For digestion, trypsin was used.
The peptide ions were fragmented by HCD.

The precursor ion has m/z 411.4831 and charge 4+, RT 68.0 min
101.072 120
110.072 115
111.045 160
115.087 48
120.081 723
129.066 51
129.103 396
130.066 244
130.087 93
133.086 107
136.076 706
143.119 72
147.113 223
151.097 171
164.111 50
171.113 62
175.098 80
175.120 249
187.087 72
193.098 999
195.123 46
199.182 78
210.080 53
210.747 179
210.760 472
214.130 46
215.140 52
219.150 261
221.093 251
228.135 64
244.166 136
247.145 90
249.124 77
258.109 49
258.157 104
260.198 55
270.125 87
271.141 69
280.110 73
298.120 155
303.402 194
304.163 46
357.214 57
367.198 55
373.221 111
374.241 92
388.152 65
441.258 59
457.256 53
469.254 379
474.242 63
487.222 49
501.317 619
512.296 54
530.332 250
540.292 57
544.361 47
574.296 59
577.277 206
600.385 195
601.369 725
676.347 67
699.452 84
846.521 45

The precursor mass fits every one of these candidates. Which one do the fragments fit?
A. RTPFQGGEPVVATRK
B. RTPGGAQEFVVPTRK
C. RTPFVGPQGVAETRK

Answer: B

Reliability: high, 99%
Annotated peaks: 101.07 -> imm(Q); 120.08 -> imm(F); 129.10 -> y1-H2O; 130.09 -> y1-NH3; 147.11 -> y1; 258.16 -> b2; 441.26 -> a5; 469.25 -> b5; 501.32 -> y4; 512.30 -> a6; 540.29 -> b6; 600.39 -> y5; 699.45 -> y6; 846.52 -> y7